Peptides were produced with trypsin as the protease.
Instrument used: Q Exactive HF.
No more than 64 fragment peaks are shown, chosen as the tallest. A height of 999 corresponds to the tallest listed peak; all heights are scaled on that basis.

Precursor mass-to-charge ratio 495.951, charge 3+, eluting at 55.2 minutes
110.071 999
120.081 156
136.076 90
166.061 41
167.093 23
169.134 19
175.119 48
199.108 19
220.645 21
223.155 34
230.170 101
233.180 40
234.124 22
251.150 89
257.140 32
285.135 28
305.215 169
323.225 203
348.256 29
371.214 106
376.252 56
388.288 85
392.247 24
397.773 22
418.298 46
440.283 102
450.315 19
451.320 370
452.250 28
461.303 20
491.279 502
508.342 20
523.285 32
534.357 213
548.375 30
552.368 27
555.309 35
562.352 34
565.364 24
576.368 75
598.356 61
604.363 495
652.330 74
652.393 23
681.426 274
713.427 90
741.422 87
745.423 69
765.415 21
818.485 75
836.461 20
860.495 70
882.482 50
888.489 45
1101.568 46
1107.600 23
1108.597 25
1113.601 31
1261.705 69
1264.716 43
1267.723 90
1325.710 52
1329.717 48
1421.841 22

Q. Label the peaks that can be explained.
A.
110.07  imm H
120.08  imm F
223.16  int(LH-CO)
251.15  int(LH)
257.14  int(HF-CO)
285.14  int(HF)
305.22  whole tag
348.26  a1
371.21  b4(2+)
376.25  b1
451.32  y1
491.28  b2
534.36  y2-CH4SO
576.37  a3
598.36  y2
604.36  b3
681.43  y3-CH4SO
713.43  a4
741.42  b4
745.42  y3
818.49  y4-CH4SO
860.50  a5
882.48  y4
888.49  b5

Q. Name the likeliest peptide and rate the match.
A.
1) [+304.2071]-ADLHFM[+15.9949]K[+304.2071], 99%

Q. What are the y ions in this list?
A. y1, y2, y3 and y4.